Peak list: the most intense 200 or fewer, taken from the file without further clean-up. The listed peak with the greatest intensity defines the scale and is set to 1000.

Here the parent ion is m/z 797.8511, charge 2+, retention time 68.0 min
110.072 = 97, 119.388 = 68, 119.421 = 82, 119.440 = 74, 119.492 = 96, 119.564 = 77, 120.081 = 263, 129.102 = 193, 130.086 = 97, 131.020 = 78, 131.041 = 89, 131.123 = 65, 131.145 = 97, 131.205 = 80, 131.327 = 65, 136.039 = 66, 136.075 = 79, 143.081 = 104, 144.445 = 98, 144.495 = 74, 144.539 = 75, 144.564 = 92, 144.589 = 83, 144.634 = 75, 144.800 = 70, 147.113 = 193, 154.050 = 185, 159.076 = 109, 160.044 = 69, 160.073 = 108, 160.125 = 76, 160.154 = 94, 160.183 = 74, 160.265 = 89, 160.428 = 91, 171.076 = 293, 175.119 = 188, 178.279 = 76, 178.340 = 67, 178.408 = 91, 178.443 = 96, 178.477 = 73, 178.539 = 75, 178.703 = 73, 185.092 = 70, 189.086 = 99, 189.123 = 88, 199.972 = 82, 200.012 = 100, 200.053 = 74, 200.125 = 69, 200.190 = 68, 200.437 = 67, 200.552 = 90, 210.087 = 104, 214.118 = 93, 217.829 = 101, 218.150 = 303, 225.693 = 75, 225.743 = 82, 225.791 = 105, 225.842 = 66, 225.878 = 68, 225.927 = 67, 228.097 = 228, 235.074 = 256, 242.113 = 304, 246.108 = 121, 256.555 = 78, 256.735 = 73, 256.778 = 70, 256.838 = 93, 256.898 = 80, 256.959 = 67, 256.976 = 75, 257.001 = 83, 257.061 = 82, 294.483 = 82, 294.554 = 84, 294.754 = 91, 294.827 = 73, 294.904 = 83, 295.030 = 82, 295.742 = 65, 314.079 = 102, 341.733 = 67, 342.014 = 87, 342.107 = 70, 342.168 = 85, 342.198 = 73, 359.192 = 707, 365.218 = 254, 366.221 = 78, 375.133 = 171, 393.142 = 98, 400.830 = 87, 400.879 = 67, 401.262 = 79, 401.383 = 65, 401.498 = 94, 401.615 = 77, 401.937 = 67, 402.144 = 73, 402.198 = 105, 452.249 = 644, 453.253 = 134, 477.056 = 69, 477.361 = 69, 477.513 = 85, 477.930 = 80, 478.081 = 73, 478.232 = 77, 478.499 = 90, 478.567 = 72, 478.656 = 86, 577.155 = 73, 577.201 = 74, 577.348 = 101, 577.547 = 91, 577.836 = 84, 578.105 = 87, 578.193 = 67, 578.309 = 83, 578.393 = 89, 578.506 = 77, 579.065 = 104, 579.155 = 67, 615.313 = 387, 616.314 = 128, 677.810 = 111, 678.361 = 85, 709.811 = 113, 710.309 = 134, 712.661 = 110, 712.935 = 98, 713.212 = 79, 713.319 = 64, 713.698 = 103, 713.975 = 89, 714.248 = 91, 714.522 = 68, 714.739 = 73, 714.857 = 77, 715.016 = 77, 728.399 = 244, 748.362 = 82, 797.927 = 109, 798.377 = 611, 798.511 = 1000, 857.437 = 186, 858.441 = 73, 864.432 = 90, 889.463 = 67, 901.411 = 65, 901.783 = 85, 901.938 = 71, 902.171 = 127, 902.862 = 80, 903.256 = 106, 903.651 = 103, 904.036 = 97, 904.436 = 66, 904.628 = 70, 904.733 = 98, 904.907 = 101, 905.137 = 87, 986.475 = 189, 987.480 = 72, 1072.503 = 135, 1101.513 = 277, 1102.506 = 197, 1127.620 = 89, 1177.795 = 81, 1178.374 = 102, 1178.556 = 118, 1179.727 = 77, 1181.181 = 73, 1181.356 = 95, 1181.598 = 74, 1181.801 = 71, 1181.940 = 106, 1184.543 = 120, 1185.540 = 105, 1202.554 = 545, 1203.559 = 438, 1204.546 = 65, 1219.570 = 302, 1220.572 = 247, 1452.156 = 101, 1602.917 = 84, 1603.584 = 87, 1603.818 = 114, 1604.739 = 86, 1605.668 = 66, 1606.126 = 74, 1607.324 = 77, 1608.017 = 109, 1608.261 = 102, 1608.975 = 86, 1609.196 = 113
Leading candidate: ASSM[+15.9949]TDEELYSFAK [almost certain]
Modified residues: oxidation on M4
Precursor error: +0.5 ppm
Matched intensity: 25%
Cleavages seen: 12 of 13
Protein's organism: Phaffia rhodozyma
Observed mass: 1593.688 Da
Order not shown by the fragments: A1-S2
Interpreted peaks:
452.249,y4
1202.554,y10
1203.559,y10 iso1
615.313,y5
218.150,y2
1101.513,y9
120.081,Imm-F
365.218,y3
728.399,y6
228.097,b3-H2O
147.113,y1
129.102,y1-H2O
986.475,y8
857.437,y7
375.133,b4-H2O
710.309,y12-H2O^2 iso1
453.253,y4 iso1
616.314,y5 iso1
246.108,b3
1184.543,y10-H2O
709.811,y12-H2O^2
159.076,b2
1185.540,y10-H2O iso1
393.142,b4
130.086,y1-NH3
136.075,Imm-Y
366.221,y3 iso1
858.441,y7 iso1
987.480,y8 iso1

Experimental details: Derived from Phaffia rhodozyma. Conditions of this sample: strain: CBS 6938; material: cells; time: 12 h culture; extract: K-ε-GG ubiquitin remnant peptide enrichment. The protease here was trypsin. Tandem mass spectra were obtained on Q Exactive HF-X by means of HCD fragmentation.